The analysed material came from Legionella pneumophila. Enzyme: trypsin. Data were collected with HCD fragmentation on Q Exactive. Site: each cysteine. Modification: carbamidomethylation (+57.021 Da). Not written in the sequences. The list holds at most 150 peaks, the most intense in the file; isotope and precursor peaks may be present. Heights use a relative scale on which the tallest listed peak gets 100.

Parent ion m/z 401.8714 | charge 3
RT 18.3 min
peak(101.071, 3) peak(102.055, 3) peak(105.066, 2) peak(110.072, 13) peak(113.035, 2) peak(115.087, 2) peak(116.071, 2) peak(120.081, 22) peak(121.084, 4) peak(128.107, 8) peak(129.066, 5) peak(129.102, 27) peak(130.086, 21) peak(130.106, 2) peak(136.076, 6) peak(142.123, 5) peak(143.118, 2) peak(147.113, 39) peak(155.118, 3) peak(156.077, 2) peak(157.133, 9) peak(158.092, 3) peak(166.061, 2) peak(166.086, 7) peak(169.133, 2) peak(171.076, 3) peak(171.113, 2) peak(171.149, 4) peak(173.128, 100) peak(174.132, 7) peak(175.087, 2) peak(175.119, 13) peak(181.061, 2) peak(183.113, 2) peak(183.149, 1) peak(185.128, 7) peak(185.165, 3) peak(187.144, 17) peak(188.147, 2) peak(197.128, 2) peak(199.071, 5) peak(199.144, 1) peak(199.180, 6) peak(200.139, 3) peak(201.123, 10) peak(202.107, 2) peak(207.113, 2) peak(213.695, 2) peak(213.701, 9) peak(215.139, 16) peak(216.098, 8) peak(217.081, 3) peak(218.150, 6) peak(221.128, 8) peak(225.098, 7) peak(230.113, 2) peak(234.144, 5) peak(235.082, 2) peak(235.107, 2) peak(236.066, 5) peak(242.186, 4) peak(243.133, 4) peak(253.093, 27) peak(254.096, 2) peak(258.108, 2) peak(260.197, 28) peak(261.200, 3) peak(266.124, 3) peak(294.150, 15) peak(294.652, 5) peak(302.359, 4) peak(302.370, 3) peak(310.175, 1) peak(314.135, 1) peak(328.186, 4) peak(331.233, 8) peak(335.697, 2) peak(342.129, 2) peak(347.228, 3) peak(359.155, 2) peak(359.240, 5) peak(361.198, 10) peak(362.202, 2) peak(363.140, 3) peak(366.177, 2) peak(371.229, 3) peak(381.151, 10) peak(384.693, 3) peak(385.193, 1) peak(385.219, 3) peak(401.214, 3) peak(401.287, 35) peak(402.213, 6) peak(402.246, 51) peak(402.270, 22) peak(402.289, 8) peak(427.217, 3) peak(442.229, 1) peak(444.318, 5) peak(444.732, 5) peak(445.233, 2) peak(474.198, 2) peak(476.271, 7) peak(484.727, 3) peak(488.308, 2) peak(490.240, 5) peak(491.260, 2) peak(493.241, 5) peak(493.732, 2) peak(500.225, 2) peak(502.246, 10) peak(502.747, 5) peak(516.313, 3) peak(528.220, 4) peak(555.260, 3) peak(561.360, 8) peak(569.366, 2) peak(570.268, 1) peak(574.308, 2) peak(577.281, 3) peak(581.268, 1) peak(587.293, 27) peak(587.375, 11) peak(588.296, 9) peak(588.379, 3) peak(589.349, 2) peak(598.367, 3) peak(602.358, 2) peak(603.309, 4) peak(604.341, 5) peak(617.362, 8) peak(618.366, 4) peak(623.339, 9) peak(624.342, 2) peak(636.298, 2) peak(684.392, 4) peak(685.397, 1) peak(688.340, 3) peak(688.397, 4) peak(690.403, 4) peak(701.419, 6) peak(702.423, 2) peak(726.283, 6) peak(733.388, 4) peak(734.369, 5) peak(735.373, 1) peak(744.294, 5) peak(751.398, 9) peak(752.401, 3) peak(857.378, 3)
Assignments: y1 +K = 147.113, y2 +L = 260.197, y4 +SE = 476.271, y5 +F = 623.339, y6 +Q = 751.398, y7^2 +H = 444.732, y8^2 +D = 502.246, b2 +SI = 201.123, b5 +DHQ = 581.268, y1-H2O = 129.102, y1-NH3 = 130.086, y2-H2O = 242.186, y3-H2O = 371.229, y6-H2O = 733.388, y6-NH3 = 734.369, y8-H2O^2 = 493.241, y8-NH3^2 = 493.732, b2-H2O = 183.113, a2 = 173.128, int(IDH) = 366.177, int(DHQ) = 381.151, int(HQFS) = 500.225, int(DHQF) = 528.220, imm. Q = 101.071, imm. E = 102.055, imm. H = 110.072, imm. F = 120.081, imm. F isotope = 121.084, y1-H2O isotope = 130.106, a2 isotope = 174.132, y2 isotope = 261.200, y7^2 isotope = 445.233, y8^2 isotope = 502.747, y5 isotope = 624.342, y6-NH3 isotope = 735.373, y6 isotope = 752.401
Top hit: SIDHQFSELK
P(correct): 99%
Chemical formula: C53H82N14O18 | Monoisotopic mass: 1202.5932 Da | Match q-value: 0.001 | Precursor neutral mass: 1202.592 Da | Termini: one end was not made by the enzyme | Residues the ladder does not order: S1-I2, S7-E8